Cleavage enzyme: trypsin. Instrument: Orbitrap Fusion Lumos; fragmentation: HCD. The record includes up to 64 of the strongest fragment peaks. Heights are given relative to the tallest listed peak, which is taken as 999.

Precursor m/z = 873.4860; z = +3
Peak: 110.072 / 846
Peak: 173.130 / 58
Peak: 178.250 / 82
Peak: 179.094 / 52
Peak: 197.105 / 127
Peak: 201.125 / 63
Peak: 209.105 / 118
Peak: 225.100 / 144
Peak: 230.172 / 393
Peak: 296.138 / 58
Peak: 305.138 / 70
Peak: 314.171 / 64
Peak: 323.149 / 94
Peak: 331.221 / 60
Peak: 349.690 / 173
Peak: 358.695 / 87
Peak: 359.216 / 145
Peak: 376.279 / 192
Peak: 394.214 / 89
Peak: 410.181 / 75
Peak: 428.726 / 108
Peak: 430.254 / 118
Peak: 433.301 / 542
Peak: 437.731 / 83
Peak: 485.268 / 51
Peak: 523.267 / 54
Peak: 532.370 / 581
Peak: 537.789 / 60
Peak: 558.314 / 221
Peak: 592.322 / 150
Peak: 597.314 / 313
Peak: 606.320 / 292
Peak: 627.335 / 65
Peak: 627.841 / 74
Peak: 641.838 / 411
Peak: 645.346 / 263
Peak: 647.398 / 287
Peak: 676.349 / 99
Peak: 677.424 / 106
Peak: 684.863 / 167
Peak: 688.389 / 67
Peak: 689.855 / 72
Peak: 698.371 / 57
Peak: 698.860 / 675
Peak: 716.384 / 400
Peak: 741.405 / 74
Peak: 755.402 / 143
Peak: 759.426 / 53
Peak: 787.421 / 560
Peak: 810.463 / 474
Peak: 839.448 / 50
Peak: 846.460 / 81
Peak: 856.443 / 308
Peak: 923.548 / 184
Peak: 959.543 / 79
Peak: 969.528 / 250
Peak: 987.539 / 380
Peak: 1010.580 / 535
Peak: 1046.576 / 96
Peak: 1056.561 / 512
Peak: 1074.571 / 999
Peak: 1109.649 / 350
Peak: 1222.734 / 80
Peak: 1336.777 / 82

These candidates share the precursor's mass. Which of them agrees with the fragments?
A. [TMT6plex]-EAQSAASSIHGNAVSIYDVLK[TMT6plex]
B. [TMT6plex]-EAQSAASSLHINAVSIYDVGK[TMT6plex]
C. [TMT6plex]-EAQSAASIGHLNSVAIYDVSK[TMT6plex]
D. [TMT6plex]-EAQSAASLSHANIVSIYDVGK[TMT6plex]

D fits best. The b and y ions that match come to 10 for A, 18 for B, 8 for C and 22 for D.

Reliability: confident
Assignments: 110.07 is Imm-H, 173.13 is internal SL-CO, 197.11 is internal SH-CO, 201.13 is internal SL, 209.11 is internal HA, 225.10 is internal SH, 230.17 is intact tag, 296.14 is internal SHA, 323.15 is internal HAN, 331.22 is a1, 359.22 is b1, 376.28 is y1, 410.18 is internal SHAN, 430.25 is b2, 433.30 is y2, 532.37 is y3, 558.31 is b3, 597.31 is b10-H2O²⁺, 606.32 is b10²⁺, 627.34 is b4-H2O, 641.84 is b11²⁺, 645.35 is b4, 647.40 is y4, 688.39 is a5, 689.86 is b12-H2O²⁺, 698.37 is b5-H2O, 698.86 is b12²⁺, 716.38 is b5, 755.40 is b13²⁺, 759.43 is a6, 787.42 is b6, 810.46 is y5, 839.45 is b15-H2O²⁺, 856.44 is b7-H2O, 923.55 is y6, 959.54 is a8, 969.53 is b8-H2O, 987.54 is b8, 1010.58 is y7, 1046.58 is a9, 1056.56 is b9-H2O, 1074.57 is b9, 1109.65 is y8, 1222.73 is y9, 1336.78 is y10